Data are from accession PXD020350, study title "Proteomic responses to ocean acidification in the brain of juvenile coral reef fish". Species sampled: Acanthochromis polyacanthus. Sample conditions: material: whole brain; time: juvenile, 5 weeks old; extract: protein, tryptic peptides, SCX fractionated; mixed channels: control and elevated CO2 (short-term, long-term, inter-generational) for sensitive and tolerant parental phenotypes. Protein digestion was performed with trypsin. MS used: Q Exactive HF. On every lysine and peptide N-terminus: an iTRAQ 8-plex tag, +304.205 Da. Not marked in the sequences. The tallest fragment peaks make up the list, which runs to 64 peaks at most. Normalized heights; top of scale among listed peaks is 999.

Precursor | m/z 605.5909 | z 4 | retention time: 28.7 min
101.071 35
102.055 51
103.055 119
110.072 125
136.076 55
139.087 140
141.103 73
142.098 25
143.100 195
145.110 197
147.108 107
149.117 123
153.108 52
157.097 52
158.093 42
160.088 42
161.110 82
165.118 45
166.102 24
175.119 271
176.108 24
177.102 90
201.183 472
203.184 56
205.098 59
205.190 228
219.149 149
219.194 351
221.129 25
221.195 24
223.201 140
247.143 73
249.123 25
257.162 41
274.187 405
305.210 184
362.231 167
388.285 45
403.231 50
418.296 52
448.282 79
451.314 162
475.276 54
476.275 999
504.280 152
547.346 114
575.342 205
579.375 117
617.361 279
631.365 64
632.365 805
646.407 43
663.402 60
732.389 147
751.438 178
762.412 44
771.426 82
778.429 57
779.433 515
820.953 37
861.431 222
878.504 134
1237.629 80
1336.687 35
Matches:
- GNVGFVFTKEDLTEVR (0.99)
PTMs: only the fixed ones
Calculated monoisotopic mass: 2418.3368 Da
Precursor error: -1.0 ppm
Matched intensity: 63%
Bonds covered: 13 of 15
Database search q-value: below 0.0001
Precursor neutral mass: 2418.334 Da
Residues whose order the peaks leave open: F7-K9
Fragment matches:
101.071 35 unknown
102.055 51 E immonium
103.055 119 unknown
110.072 125 unknown
136.076 55 unknown
139.087 140 unknown
141.103 73 unknown
142.098 25 unknown
143.100 195 unknown
145.110 197 unknown
147.108 107 unknown
149.117 123 unknown
153.108 52 unknown
157.097 52 VG internal
158.093 42 y1-NH3+
160.088 42 unknown
161.110 82 unknown
165.118 45 unknown
166.102 24 unknown
175.119 271 y1+
176.108 24 unknown
177.102 90 GF-CO internal
201.183 472 unknown
203.184 56 unknown
205.098 59 GF internal
205.190 228 unknown
219.149 149 FV-CO internal
219.194 351 unknown
221.129 25 FT-CO internal
221.195 24 unknown
223.201 140 unknown
247.143 73 FV internal
249.123 25 FT internal
257.162 41 y2-NH3+
274.187 405 y2+
305.210 184 intact tag
362.231 167 b1+
388.285 45 unknown
403.231 50 y3+
418.296 52 unknown
448.282 79 a2+
451.314 162 unknown
475.276 54 unknown
476.275 999 b2+
504.280 152 y4+
547.346 114 a3+
575.342 205 b3+
579.375 117 unknown
617.361 279 y5+
631.365 64 unknown
632.365 805 b4+
646.407 43 unknown
663.402 60 TKE internal
732.389 147 y6+
751.438 178 a5+
762.412 44 b5-NH3+
771.426 82 y10++
778.429 57 TKED internal
779.433 515 b5+
820.953 37 y11++
861.431 222 y7+
878.504 134 b6+
1237.629 80 unknown
1336.687 35 unknown